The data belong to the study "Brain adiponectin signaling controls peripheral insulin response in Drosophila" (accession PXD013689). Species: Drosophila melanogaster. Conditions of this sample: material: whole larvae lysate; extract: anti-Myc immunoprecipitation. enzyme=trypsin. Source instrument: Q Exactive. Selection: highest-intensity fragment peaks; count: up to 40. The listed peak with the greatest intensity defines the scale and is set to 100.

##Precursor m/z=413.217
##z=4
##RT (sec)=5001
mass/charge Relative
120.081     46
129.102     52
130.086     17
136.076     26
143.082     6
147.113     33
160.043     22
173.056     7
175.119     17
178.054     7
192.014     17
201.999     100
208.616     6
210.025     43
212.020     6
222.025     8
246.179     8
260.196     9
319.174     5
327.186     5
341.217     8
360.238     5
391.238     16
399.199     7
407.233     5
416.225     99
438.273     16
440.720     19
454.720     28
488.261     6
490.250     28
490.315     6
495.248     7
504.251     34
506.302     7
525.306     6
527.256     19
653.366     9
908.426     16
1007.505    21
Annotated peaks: immonium F 120.081, y1 175.119, y4^2 208.616, y3 319.174, y4-17 399.199, y4 416.225, b7^2 454.720, b8-18^2 495.248, b8^2 504.251, y5-17 527.256, b7 908.426, b8 1007.505
Putative peptide: KMREESFVVQPGSR
ID confidence: highly likely, 90%
PTMs: none
Explained intensity: 38%
Bonds covered: 5 of 13
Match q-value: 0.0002
Precursor neutral mass: 1648.839 Da